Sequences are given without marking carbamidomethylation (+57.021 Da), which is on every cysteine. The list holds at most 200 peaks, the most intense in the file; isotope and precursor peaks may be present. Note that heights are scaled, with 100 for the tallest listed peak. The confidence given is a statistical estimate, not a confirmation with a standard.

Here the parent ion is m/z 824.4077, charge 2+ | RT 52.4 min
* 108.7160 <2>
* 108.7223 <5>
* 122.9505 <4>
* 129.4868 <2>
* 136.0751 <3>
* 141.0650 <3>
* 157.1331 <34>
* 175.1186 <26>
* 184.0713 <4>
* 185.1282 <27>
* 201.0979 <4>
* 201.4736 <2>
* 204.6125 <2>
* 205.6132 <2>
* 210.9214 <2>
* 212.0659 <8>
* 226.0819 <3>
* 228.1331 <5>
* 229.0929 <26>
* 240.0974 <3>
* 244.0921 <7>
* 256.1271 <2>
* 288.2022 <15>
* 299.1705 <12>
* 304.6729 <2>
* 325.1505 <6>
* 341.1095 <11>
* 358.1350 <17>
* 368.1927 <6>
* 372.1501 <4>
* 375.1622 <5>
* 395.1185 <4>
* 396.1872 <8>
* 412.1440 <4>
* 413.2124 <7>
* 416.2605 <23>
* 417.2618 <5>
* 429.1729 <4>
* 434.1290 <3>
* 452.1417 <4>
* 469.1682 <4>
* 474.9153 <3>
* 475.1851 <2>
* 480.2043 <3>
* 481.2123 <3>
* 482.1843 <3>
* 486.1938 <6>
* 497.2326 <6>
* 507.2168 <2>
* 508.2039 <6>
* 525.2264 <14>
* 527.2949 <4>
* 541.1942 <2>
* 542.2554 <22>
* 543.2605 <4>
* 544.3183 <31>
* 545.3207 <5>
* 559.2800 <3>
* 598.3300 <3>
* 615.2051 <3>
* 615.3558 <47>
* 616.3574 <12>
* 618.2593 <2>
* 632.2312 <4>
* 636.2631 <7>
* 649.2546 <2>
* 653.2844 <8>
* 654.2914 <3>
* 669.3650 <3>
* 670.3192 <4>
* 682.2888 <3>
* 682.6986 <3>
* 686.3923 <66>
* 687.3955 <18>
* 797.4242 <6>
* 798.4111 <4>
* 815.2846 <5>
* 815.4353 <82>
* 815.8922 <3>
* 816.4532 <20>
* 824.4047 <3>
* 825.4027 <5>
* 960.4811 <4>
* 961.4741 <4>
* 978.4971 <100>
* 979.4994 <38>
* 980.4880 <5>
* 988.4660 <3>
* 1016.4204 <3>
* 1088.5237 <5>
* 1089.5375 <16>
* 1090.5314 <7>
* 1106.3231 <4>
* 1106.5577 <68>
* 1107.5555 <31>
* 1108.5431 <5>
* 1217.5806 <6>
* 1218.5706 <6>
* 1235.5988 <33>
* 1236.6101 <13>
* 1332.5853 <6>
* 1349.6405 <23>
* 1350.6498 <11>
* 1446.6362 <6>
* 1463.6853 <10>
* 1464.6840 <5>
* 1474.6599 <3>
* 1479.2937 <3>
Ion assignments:
m/z 175.1186: y(1) +R
m/z 288.2022: y(2) +L
m/z 416.2605: y(3) +Q
m/z 544.3183: y(4) +Q
m/z 615.3558: y(5) +A
m/z 686.3923: y(6) +A
m/z 815.4353: y(7) +E
m/z 978.4971: y(8) +Y
m/z 1106.5577: y(9) +Q
m/z 1235.5988: y(10) +E
m/z 1349.6405: y(11) +N
m/z 1463.6853: y(12) +N
m/z 185.1282: b(2) +AL
m/z 299.1705: b(3) +N
m/z 413.2124: b(4) +N
m/z 542.2554: b(5) +E
m/z 670.3192: b(6) +Q
m/z 527.2949: y(4)-NH3
m/z 598.3300: y(5)-NH3
m/z 669.3650: y(6)-NH3
m/z 797.4242: y(7)-H2O
m/z 798.4111: y(7)-NH3
m/z 960.4811: y(8)-H2O
m/z 961.4741: y(8)-NH3
m/z 1089.5375: y(9)-NH3
m/z 1217.5806: y(10)-H2O
m/z 1218.5706: y(10)-NH3
m/z 396.1872: b(4)-NH3
m/z 525.2264: b(5)-NH3
m/z 653.2844: b(6)-NH3
m/z 1016.4204: b(9)-NH3
m/z 157.1331: a(2)
m/z 815.8922: prec-NH3²⁺
m/z 824.4047: prec²⁺
m/z 201.0979: int. NN-CO
m/z 226.0819: int. NE-H2O
m/z 228.1331: int. LN
m/z 229.0929: int. NN
m/z 244.0921: int. NE
m/z 358.1350: int. NNE
m/z 372.1501: int. NEQ
m/z 486.1938: int. NNEQ
m/z 136.0751: imm Y
m/z 417.2618: y(3) iso1
m/z 543.2605: b(5) iso1
m/z 545.3207: y(4) iso1
m/z 616.3574: y(5) iso1
m/z 654.2914: b(6)-NH3 iso1
m/z 687.3955: y(6) iso1
m/z 979.4994: y(8) iso1
m/z 1090.5314: y(9)-NH3 iso1
m/z 1107.5555: y(9) iso1
m/z 1236.6101: y(10) iso1
m/z 1350.6498: y(11) iso1
m/z 1464.6840: y(12) iso1
Rank 1: ALNNEQYEAAQQLR [99%]
Modified residues: none; Monoisotopic mass: 1646.8012 Da; Error: -0.2 ppm; Bond coverage: 12 of 13; Protein: Hemimethylated DNA-binding domain-containing protein (AXG93_436s1180, A0A176VCJ2); Species: Marchantia polymorpha; Stretches of unproven order: A1-L2

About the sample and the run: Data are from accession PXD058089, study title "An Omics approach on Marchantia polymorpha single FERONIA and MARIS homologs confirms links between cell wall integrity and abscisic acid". Source organism: Marchantia polymorpha. Conditions of this sample: run type: fraction series; material: thallus with rhizoids; pooled conditions: Tak-1, Tak-2, Mpfer-1, Mpmri-1; extract: strong cation exchange fractionation; fraction: SCX fraction 5. Protease used: trypsin. Acquisition: HCD on Q Exactive Plus.